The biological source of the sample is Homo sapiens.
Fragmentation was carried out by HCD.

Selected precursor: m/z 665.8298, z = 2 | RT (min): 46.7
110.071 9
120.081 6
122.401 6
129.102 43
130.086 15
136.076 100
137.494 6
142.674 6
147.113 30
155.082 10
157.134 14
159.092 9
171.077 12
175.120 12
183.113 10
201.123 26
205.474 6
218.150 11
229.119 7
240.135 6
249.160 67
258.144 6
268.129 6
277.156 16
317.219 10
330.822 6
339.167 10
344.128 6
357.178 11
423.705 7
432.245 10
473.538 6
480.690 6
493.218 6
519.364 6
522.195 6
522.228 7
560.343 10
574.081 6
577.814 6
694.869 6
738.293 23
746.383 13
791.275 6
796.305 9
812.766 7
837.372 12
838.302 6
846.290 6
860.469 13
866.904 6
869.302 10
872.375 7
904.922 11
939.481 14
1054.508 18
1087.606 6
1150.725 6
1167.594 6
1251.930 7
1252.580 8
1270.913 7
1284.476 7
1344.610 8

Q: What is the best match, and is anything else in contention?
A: YIDSYEKDVAK (0.99)

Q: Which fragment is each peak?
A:
y1: 147.113
y2: 218.150
y3: 317.219
y4: 432.245
y5: 560.343
y8: 939.481
y9: 1054.508
y10: 1167.594
b2: 277.156
y1-H2O: 129.102
y1-NH3: 130.086
y2-NH3: 201.123
a2: 249.160
ID internal: 229.119
EK-H2O internal: 240.135
EK internal: 258.144
immonium Y: 136.076

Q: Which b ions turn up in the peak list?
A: b2.